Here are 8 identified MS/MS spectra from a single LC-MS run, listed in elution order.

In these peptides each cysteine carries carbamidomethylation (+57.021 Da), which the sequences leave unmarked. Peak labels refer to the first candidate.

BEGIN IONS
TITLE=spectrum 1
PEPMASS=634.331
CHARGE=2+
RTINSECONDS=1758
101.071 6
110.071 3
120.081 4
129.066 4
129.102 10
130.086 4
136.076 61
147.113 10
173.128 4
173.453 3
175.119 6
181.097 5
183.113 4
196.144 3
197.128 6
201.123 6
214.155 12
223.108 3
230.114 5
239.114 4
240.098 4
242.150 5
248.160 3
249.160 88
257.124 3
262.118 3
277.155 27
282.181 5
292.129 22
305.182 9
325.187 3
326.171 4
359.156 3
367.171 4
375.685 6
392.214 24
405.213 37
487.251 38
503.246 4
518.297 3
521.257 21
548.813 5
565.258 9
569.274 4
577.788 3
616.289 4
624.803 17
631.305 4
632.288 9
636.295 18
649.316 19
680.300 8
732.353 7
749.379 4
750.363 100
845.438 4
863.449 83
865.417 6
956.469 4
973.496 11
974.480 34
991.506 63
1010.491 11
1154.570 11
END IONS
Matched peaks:
| m/z | ion |
|---|---|
| 101.071 | imm Q |
| 129.102 | y1-H2O |
| 130.086 | y1-NH3 |
| 136.076 | imm Y |
| 147.113 | y1 |
| 214.155 | int(QI-CO) |
| 230.114 | int(TQ) |
| 242.150 | int(QI) |
| 248.160 | y2 |
| 249.160 | a2 |
| 277.155 | b2 |
| 292.129 | int(YQ) |
| 305.182 | y3 |
| 359.156 | int(TQE) |
| 367.171 | y7-NH3^2 |
| 375.685 | y7^2 |
| 392.214 | y4 |
| 405.213 | b3 |
| 487.251 | y9-H2O^2 |
| 503.246 | y5-H2O |
| 518.297 | b4 |
| 521.257 | y5 |
| 569.274 | y10-NH3^2 |
| 577.788 | y10^2 |
| 631.305 | y6-H2O |
| 632.288 | y6-NH3 |
| 649.316 | y6 |
| 732.353 | y7-H2O |
| 750.363 | y7 |
| 845.438 | y8-H2O |
| 863.449 | y8 |
| 973.496 | y9-H2O |
| 974.480 | y9-NH3 |
| 991.506 | y9 |
| 1154.570 | y10 |
ID: LYQITQESGTK, very high
Bonds covered: 10 of 10
Likely co-fragmented peptide: QQFNIASSSER [z=2] - y1 175.119, b2 257.124, y5 565.258, y6 636.295, y7 749.379, y9 1010.491

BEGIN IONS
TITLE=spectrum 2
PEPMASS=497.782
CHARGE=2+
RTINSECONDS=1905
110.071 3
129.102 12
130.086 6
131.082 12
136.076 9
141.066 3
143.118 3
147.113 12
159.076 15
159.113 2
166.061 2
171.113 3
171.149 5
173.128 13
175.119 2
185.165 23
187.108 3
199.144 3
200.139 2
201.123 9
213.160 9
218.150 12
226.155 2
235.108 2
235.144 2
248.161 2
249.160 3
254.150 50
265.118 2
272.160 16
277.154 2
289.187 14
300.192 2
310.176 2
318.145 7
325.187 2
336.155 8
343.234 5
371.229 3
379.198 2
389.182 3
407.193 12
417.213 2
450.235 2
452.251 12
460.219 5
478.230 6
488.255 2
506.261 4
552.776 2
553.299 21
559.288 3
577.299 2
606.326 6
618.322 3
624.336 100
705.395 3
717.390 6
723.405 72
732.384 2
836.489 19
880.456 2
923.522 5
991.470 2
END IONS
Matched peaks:
| m/z | ion |
|---|---|
| 129.102 | y1-H2O |
| 130.086 | y1-NH3 |
| 131.082 | a2 |
| 136.076 | imm Y |
| 141.066 | b2-H2O |
| 143.118 | int(VA-CO) |
| 147.113 | y1 |
| 159.076 | b2 |
| 171.113 | int(VA) |
| 185.165 | int(LV-CO) |
| 200.139 | y2-H2O |
| 201.123 | y2-NH3 |
| 213.160 | int(LV) |
| 218.150 | y2 |
| 235.108 | int(YA) |
| 254.150 | b3-H2O |
| 265.118 | int(TY) |
| 272.160 | b3 |
| 277.154 | y5^2 |
| 289.187 | y3 |
| 300.192 | int(SLV) |
| 318.145 | int(ATY-H2O) |
| 336.155 | int(ATY) |
| 343.234 | a4 |
| 371.229 | b4 |
| 407.193 | int(ATYA) |
| 452.251 | y4 |
| 553.299 | y5 |
| 606.326 | y6-H2O |
| 624.336 | y6 |
| 705.395 | y7-H2O |
| 723.405 | y7 |
| 836.489 | y8 |
| 923.522 | y9 |
ID: ASLVATYAAK, very high
Bonds covered: 9 of 9

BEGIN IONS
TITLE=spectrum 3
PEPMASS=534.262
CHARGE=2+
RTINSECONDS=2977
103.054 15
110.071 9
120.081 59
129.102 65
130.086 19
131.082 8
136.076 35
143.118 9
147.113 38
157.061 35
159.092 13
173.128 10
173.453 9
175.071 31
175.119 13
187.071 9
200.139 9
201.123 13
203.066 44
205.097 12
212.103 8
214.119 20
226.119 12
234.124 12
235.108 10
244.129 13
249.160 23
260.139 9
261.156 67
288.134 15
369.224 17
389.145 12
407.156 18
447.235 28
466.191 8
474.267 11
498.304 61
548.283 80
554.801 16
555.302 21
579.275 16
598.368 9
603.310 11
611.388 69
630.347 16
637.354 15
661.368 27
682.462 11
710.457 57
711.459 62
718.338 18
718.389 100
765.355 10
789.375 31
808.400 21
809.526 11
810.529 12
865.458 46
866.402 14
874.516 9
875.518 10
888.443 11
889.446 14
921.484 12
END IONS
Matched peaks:
| m/z | ion |
|---|---|
| 120.081 | imm F |
| 129.102 | y1-H2O |
| 130.086 | y1-NH3 |
| 147.113 | y1 |
| 159.092 | imm W |
| 175.071 | a2 |
| 203.066 | b2 |
| 244.129 | y2-NH3 |
| 261.156 | y2 |
| 389.145 | b4-H2O |
| 407.156 | b4 |
| 447.235 | y3 |
| 548.283 | y4 |
| 661.368 | y5 |
| 718.389 | y6 |
| 865.458 | y7 |
ID: SDFGITWNK, very high
Bonds covered: 7 of 8

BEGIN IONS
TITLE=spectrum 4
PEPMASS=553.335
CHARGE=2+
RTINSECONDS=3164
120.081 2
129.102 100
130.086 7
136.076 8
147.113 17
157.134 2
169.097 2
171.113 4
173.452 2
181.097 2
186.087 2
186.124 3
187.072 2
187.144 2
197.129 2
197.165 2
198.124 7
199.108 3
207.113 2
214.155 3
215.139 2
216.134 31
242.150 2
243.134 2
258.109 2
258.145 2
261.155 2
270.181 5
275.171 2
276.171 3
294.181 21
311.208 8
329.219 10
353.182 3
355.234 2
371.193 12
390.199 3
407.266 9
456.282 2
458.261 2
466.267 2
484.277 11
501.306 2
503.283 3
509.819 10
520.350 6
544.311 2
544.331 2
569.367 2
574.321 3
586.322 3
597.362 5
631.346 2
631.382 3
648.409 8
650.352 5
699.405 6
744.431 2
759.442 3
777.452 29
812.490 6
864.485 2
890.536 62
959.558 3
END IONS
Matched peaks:
| m/z | ion |
|---|---|
| 120.081 | imm F |
| 129.102 | y1-H2O |
| 130.086 | y1-NH3 |
| 147.113 | y1 |
| 198.124 | b2-H2O |
| 199.108 | b2-NH3 |
| 214.155 | int(QL-CO) |
| 215.139 | int(LE-CO) |
| 216.134 | b2 |
| 242.150 | int(QL) |
| 243.134 | int(LE) |
| 258.109 | int(EQ) |
| 276.171 | y2-H2O |
| 294.181 | y2 |
| 311.208 | b3-H2O |
| 329.219 | b3 |
| 353.182 | int(LEQ-H2O) |
| 355.234 | int(QLL) |
| 371.193 | int(LEQ) |
| 407.266 | y3 |
| 458.261 | b4 |
| 484.277 | int(LEQL) |
| 501.306 | y8-NH3^2 |
| 509.819 | y8^2 |
| 520.350 | y4 |
| 544.331 | precursor-H2O^2 |
| 586.322 | b5 |
| 631.382 | y5-NH3 |
| 648.409 | y5 |
| 699.405 | b6 |
| 759.442 | y6-H2O |
| 777.452 | y6 |
| 812.490 | b7 |
| 890.536 | y7 |
| 959.558 | b8 |
ID: SKLEQLLFK, very high
Bonds covered: 8 of 8

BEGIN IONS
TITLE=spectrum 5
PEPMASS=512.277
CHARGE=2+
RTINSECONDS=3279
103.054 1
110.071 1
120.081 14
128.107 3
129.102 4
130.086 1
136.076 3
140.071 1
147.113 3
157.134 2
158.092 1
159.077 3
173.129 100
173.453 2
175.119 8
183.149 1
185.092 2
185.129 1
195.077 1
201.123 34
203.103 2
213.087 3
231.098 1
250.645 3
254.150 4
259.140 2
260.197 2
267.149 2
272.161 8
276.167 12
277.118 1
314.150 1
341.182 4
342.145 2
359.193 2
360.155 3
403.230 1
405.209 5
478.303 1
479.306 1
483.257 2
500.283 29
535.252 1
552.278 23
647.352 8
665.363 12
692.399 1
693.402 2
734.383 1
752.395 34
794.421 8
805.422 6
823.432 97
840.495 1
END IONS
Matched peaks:
| m/z | ion |
|---|---|
| 120.081 | imm F |
| 157.134 | int(IA-CO) |
| 158.092 | y1-NH3 |
| 159.077 | int(AS) |
| 173.129 | a2 |
| 175.119 | y1 |
| 185.129 | int(IA) |
| 201.123 | b2 |
| 203.103 | int(ET-CO) |
| 213.087 | int(ET-H2O) |
| 231.098 | int(ET) |
| 254.150 | b3-H2O |
| 259.140 | y2-NH3 |
| 272.161 | b3 |
| 276.167 | y2 |
| 277.118 | int(FE) |
| 341.182 | b4-H2O |
| 359.193 | b4 |
| 405.209 | y3 |
| 535.252 | y4-NH3 |
| 552.278 | y4 |
| 647.352 | y5-H2O |
| 665.363 | y5 |
| 734.383 | y6-H2O |
| 752.395 | y6 |
| 805.422 | y7-H2O |
| 823.432 | y7 |
ID: SIASLFETR, very high
Bonds covered: 7 of 8

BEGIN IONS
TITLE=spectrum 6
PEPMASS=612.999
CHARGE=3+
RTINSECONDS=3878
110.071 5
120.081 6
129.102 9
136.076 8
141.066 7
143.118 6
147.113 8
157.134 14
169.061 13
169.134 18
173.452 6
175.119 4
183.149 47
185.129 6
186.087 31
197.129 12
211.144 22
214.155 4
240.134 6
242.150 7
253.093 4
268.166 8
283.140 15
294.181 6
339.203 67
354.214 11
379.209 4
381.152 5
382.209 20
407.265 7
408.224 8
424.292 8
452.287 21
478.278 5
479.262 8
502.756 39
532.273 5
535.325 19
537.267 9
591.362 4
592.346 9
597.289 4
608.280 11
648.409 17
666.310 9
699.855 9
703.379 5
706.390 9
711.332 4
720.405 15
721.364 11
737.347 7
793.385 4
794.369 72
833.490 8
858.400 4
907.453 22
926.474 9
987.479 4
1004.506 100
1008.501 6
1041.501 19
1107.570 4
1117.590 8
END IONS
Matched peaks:
| m/z | ion |
|---|---|
| 120.081 | imm F |
| 129.102 | y1-H2O |
| 147.113 | y1 |
| 169.061 | b2-NH3 |
| 169.134 | int(PV-CO) |
| 183.149 | int(PI-CO) |
| 186.087 | b2 |
| 197.129 | int(PV) |
| 211.144 | int(PI) |
| 214.155 | int(IQ-CO) |
| 242.150 | int(IQ) |
| 268.166 | int(PIG) |
| 283.140 | b3 |
| 294.181 | y2 |
| 339.203 | int(PIQ) |
| 354.214 | a4 |
| 382.209 | b4 |
| 407.265 | int(PVPI) |
| 408.224 | y3 |
| 452.287 | int(PIQI) |
| 479.262 | b5 |
| 502.756 | y9^2 |
| 535.325 | int(PVPIQ) |
| 537.267 | y4 |
| 592.346 | b6 |
| 597.289 | int(PIGAEE) |
| 648.409 | int(PVPIQI) |
| 666.310 | y5 |
| 703.379 | b7-NH3 |
| 720.405 | b7 |
| 737.347 | y6 |
| 794.369 | y7 |
| 833.490 | b8 |
| 907.453 | y8 |
| 987.479 | y9-NH3 |
| 1004.506 | y9 |
| 1117.590 | y10 |
ID: ANPVPIQIPIGAEENFK, very high
Bonds covered: 15 of 16

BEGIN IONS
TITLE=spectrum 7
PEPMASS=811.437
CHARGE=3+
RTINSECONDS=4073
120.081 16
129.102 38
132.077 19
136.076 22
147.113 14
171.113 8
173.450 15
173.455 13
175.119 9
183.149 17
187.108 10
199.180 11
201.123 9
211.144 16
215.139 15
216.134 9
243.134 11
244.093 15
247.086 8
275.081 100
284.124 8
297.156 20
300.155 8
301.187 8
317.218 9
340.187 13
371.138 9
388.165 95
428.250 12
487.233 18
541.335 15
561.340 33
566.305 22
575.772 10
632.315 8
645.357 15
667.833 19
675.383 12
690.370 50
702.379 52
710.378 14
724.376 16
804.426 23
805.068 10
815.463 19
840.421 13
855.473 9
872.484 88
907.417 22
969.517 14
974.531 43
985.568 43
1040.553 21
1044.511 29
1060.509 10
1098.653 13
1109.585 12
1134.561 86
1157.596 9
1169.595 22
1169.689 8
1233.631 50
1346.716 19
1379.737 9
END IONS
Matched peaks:
| m/z | ion |
|---|---|
| 129.102 | y1-H2O |
| 136.076 | imm Y |
| 147.113 | y1 |
| 216.134 | b2 |
| 300.155 | int(DAI) |
| 301.187 | y3 |
| 428.250 | int(DAIK) |
| 575.772 | b10^2 |
| 632.315 | b11^2 |
| 645.357 | y7 |
| 667.833 | b12^2 |
| 702.379 | y8 |
| 724.376 | b13^2 |
| 815.463 | y9 |
| 872.484 | y10 |
| 907.417 | b8 |
| 985.568 | y11 |
| 1098.653 | y12 |
| 1169.689 | y13 |
ID: SKNDYDAIKDIAIIGIGGSSLGPK, very high
Bonds covered: 12 of 23

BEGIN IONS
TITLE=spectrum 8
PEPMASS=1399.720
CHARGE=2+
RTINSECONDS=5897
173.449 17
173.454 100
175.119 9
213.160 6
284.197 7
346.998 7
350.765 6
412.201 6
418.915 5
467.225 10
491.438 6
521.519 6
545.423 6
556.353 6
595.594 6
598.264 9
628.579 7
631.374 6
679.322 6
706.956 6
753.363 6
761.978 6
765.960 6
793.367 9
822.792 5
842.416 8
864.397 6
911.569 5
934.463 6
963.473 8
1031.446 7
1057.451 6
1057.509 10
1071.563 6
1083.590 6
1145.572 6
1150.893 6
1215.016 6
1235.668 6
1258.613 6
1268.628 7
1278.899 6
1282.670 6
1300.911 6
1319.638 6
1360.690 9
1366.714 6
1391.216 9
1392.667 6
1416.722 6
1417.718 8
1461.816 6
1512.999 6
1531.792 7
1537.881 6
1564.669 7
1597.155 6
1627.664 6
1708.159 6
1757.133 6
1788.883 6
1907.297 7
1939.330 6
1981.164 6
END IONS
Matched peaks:
| m/z | ion |
|---|---|
| 175.119 | y1 |
| 467.225 | b5-NH3 |
| 598.264 | b6-NH3 |
| 679.322 | y5 |
| 793.367 | y6 |
| 842.416 | b8 |
| 963.473 | y8 |
| 1319.638 | y11 |
| 1391.216 | precursor-NH3^2 |
| 1531.792 | y13 |
ID: QGNLAMINPIGSAIVENIGLNPFMER, high
Bonds covered: 7 of 25

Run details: The study covers Sulfurospirillum multivorans and Sulfurospirillum cavolei NBRC 109482. Recorded for this sample: material: cells; extract: crude extract, short SDS gel cleanup. The protease here was trypsin. Recorded with HCD fragmentation (instrument: Orbitrap Fusion).